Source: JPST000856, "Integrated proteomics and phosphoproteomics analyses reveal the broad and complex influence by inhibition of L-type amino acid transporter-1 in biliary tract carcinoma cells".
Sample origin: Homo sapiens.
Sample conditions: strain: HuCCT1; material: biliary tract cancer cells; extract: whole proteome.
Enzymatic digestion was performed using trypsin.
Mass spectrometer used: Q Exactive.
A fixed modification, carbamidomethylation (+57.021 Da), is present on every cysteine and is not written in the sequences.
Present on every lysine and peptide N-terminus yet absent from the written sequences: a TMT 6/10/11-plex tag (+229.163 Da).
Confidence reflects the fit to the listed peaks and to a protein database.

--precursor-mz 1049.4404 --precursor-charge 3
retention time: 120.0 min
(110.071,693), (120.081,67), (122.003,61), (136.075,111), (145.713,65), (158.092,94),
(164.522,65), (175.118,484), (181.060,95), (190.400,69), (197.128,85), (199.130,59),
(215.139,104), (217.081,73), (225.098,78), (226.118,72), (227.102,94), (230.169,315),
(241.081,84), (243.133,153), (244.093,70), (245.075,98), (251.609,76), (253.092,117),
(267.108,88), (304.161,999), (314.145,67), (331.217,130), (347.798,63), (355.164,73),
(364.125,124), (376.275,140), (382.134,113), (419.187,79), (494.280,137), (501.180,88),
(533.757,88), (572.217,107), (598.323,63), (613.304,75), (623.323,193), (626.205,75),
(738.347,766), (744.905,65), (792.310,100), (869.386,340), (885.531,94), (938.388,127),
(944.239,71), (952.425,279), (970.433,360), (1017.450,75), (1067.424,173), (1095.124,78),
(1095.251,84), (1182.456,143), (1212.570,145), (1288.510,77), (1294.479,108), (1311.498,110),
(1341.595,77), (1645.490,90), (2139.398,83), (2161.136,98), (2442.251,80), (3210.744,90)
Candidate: TYEDMTLEELEDHEDEFNEEDER (prob. 99%)
Calculated mass: 3145.3033 Da
Protein's organism: Homo sapiens
Neutral mass: 3145.299 Da
Stretches of unproven order: L7-E8, L10-H13, F17-E20
Marked peaks:
* 175.118 = y1
* 304.161 = y2
* 419.187 = y3
* 938.388 = y7
* 1067.424 = y8
* 1182.456 = y9
* 1311.498 = y10
* 331.217 = b1
* 494.280 = b2
* 623.323 = b3
* 738.347 = b4
* 869.386 = b5
* 970.433 = b6
* 1212.570 = b8
* 1341.595 = b9
* 158.092 = y1-NH3
* 1294.479 = y10-NH3
* 952.425 = b6-H2O
* 197.128 = internal TL-H2O
* 215.139 = internal TL
* 217.081 = internal ED-CO
* 225.098 = internal DH-CO
* 243.133 = internal LE
* 244.093 = internal NE
* 245.075 = internal ED
* 253.092 = internal DH
* 267.108 = internal HE
* 364.125 = internal EDH-H2O
* 382.134 = internal EDH
* 110.071 = H immonium
* 120.081 = F immonium
* 136.075 = Y immonium
* 230.169 = whole tag